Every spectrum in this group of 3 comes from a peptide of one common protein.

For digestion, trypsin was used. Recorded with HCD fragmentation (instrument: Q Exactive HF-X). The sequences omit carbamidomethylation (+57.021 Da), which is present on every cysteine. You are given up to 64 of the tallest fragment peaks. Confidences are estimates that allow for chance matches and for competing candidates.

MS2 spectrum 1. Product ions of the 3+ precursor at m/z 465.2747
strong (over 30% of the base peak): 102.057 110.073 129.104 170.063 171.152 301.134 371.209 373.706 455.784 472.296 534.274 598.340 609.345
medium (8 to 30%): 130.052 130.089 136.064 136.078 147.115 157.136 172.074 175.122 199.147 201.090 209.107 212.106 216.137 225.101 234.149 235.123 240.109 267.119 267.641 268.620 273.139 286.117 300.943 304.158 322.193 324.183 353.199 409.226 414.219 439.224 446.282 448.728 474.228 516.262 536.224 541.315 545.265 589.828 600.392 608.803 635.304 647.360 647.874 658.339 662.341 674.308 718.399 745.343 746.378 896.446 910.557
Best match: VVNGNPNVKPVTR, probability 0.99
Fragment annotation:
a2	171.152
y1	175.122
b2	199.147
int NGN	286.117
y8^2	455.784
y4	472.296
y10^2	541.315
y11-NH3^2	589.828
y11^2	598.340
y5	600.392
y12^2	647.874
y8	910.557

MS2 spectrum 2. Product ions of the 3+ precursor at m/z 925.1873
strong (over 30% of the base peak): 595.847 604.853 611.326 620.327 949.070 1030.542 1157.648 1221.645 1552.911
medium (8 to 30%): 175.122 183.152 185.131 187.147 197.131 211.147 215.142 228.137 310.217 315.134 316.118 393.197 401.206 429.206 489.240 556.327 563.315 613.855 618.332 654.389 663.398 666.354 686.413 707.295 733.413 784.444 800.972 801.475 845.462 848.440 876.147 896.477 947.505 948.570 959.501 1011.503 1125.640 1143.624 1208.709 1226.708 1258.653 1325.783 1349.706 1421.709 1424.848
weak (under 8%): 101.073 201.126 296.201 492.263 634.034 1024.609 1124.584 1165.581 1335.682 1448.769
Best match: ITLMARPQLTTVVQPLYDIGAVAM[+15.9949]R, probability 0.99
Fragment annotation:
imm(Q)	101.073
y1	175.122
int PL-CO	183.152
a2	187.147
b2-H2O	197.131
int TV	201.126
int PL	211.147
b2	215.142
int VQ	228.137
b3-H2O	310.217
y3	393.197
int PLYD	489.240
y4	492.263
y6-CH4SO	556.327
b11-H2O^2	604.853
y11^2	611.326
b11^2	613.855
y6	620.327
b12-H2O^2	654.389
b12^2	663.398
y12-H2O^2	666.354
b6	686.413
y7	733.413
y8-CH4SO	784.444
y8	848.440
y9-CH4SO	947.505
y9	1011.503
b9	1024.609
y10	1124.584
y11-CH4SO	1157.648
b11-H2O	1208.709
y11	1221.645
b11	1226.708
b12	1325.783
y12	1349.706
b13	1424.848
y13	1448.769
b14	1552.911

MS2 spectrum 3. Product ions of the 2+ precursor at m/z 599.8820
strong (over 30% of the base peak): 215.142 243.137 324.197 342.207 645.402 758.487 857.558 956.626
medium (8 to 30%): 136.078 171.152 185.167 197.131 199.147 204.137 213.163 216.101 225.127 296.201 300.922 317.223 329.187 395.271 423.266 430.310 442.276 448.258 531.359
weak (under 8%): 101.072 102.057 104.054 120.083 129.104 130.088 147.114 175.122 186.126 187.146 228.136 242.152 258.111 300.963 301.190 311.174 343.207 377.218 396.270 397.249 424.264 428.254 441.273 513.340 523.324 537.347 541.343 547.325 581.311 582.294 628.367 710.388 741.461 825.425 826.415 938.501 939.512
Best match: ELVVLNTLLGK, probability 0.99
Fragment annotation:
a1	102.057
y1-H2O	129.104
y1-NH3	130.088
y1	147.114
int VV-CO	171.152
int LV-CO	185.167
y2-H2O	186.126
int VV	199.147
y2	204.137
int LV	213.163
a2	215.142
int NT	216.101
b2-H2O	225.127
int LN	228.136
b2	243.137
int LNT-H2O	311.174
y3	317.223
b3-H2O	324.197
int LNT	329.187
b3	342.207
b4-H2O	423.266
int VLNT	428.254
y4	430.310
b4	441.273
y5	531.359
y6	645.402
y7-NH3	741.461
y7	758.487
y8	857.558
y9	956.626

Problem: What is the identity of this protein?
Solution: Catabolite control protein A (ccpA, A0A1D2KYW2, Brochothrix thermosphacta).

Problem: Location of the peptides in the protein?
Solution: VVNGNPNVKPVTR (22-34), ELVVLNTLLGK (105-115), ITLMARPQLTTVVQPLYDIGAVAMR (279-303).

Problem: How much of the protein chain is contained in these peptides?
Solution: Sequence coverage is 15% (49 of 332 residues).